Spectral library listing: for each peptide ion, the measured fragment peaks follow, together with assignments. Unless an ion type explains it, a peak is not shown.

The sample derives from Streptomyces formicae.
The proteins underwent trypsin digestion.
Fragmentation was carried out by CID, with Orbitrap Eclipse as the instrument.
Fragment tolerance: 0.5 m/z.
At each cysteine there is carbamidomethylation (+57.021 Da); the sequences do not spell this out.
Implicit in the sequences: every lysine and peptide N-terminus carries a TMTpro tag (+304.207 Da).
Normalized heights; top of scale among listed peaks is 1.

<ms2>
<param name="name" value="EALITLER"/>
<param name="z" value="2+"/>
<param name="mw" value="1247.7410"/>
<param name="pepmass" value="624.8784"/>
<mz_values>400.20 417.21 434.30 501.31 505.26 518.35 615.85 618.43 731.48 744.48 814.49 815.51 832.52 833.48 927.63 945.57 1074.60</mz_values>
<intensity_values>0.093 0.088 0.357 0.150 0.217 0.099 0.736 0.275 0.634 0.142 0.167 0.657 0.421 0.054 0.169 0.128 1.000</intensity_values>
<assignment>"y3-NH3+" "y3+" "b1+" "y4-NH3+" "b2+" "y4+" "p-H2O++" "b3+" "b4+" "y6+" "b5-H2O+" "y7+" "b5+" "b5+ isotope" "b6-H2O+" "b6+" "b7+"</assignment>
</ms2>
Probability correct: 0.99

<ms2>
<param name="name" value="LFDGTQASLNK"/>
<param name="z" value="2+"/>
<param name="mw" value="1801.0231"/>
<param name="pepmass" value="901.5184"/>
<mz_values>390.36 418.32 451.30 565.44 678.57 680.43 719.47 737.45 747.51 748.68 765.53 836.58 837.51 838.56 892.51 947.55 964.63 965.65 966.55 967.42 1009.58 1037.58 1038.59 1065.58 1104.63 1105.64 1106.56 1122.72 1123.58 1124.64 1219.69 1237.73 1323.76 1351.77 1352.76 1367.69 1384.73 1385.71</mz_values>
<intensity_values>0.034 0.244 0.180 0.379 0.093 0.895 0.034 0.039 0.261 0.025 0.344 0.172 0.033 0.141 0.152 0.039 0.063 0.037 0.155 0.048 0.031 0.265 0.078 0.050 0.050 0.053 0.065 1.000 0.161 0.170 0.164 0.296 0.031 0.242 0.082 0.037 0.382 0.025</intensity_values>
<assignment>"a1+" "b1+" "y1+" "y2+ or b2+" "y3+" "b3+" "b4-H2O+" "b4+" "y4-H2O+" "y4-H2O+ isotope" "y4+" "y5+" "y5+ isotope" "b5+" "p-H2O++" "y6-NH3+" "y6+" "y6+ isotope" "b6+" "b6+ isotope" "a7+" "b7+" "b7+ isotope" "y7+" "y8-H2O+" "y8-NH3+" "b8-H2O+" "y8+" "y8+ isotope" "b8+" "b9-H2O+ or y9-H2O+" "y9+ or b9+" "a10+" "b10+" "b10+ isotope" "y10-NH3+" "y10+" "y10+ isotope"</assignment>
</ms2>
Probability correct: 0.99

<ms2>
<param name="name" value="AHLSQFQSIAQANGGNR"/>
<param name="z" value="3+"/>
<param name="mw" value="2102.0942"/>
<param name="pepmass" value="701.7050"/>
<mz_values>346.24 376.19 403.15 421.25 500.24 513.38 517.23 518.10 588.31 589.26 593.34 602.35 626.43 627.44 631.91 649.89 659.03 685.43 694.40 713.48 714.36 716.40 717.33 758.63 770.38 787.42 788.47 793.94 841.58 842.62 850.94 879.51 900.48 901.46 908.05 965.07 987.53 1115.57 1262.64 1263.67</mz_values>
<intensity_values>0.029 0.036 0.118 0.166 0.030 0.128 0.251 0.034 0.353 0.070 0.440 0.497 0.097 0.023 0.051 1.000 0.543 0.102 0.040 0.066 0.022 0.459 0.077 0.467 0.086 0.944 0.197 0.259 0.089 0.025 0.130 0.029 0.212 0.045 0.035 0.047 0.401 0.139 0.098 0.043</intensity_values>
<assignment>"y3+" "b1+" "y4+" "b5++" "y5-NH3+" "b2+" "y5+" "y5+ isotope" "y6+" "y6+ isotope" "b8-H2O++" "b8++" "b3+" "b3+ isotope" "y12++" "b9-H2O++" "b9++" "a4+ or b10-H2O++" "b10++" "b4+" "b4+ isotope" "y7+" "y7+ isotope" "b11++" "y8-NH3+" "y8+" "y8+ isotope" "b12++" "b5+" "b5+ isotope" "b13++" "b14++" "y9+" "y9+ isotope" "b15++" "b16++" "y10+" "y11+" "y12+" "y12+ isotope"</assignment>
</ms2>
Probability correct: 0.99

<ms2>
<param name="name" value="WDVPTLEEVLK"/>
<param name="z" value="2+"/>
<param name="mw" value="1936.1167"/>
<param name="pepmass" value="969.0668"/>
<mz_values>451.35 452.27 491.30 564.43 606.33 607.24 663.57 677.37 705.45 706.36 792.54 903.39 921.60 998.55 1016.66 1135.67 1145.64 1146.65 1214.76 1232.78 1233.82 1274.73 1313.85 1331.81 1332.77 1373.77 1374.74 1446.87 1447.85 1486.80 1487.77</mz_values>
<intensity_values>0.249 0.033 0.085 0.144 0.624 0.058 0.067 0.063 0.532 0.064 0.089 0.106 0.111 0.030 0.083 0.034 0.102 0.027 0.057 1.000 0.171 0.138 0.037 0.430 0.100 0.209 0.036 0.201 0.034 0.229 0.054</intensity_values>
<assignment>"y1+" "y1+ isotope" "b1+" "y2+" "b2+" "b2+ isotope" "y3+" "a3+" "b3+" "b3+ isotope" "y4+" "b5+" "y5+" "b6-H2O+" "b6+ or y6-H2O+" "y7+" "b7+" "b7+ isotope" "y8-H2O+" "y8+" "y8+ isotope" "b8+" "y9-H2O+" "y9+" "y9+ isotope" "b9+" "b9+ isotope" "y10+" "y10+ isotope" "b10+" "b10+ isotope"</assignment>
</ms2>
Probability correct: 0.99

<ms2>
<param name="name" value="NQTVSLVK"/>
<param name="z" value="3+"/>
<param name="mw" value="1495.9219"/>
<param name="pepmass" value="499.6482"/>
<mz_values>365.21 374.21 375.80 408.69 417.84 451.36 452.35 465.31 474.27 523.87 550.44 551.43 663.51 747.46 750.52 751.51 834.44</mz_values>
<intensity_values>0.104 0.055 0.051 0.107 0.112 0.649 0.094 1.000 0.427 0.705 0.657 0.117 0.023 0.049 0.069 0.013 0.033</intensity_values>
<assignment>"b4-H2O++" "b4++" "y4++" "b5-H2O++" "b5++" "y1+" "y1+ isotope" "b6-H2O++" "b6++" "b7++" "y2+" "y2+ isotope" "y3+" "b4+" "y4+" "y4+ isotope" "b5+"</assignment>
</ms2>
Probability correct: 0.98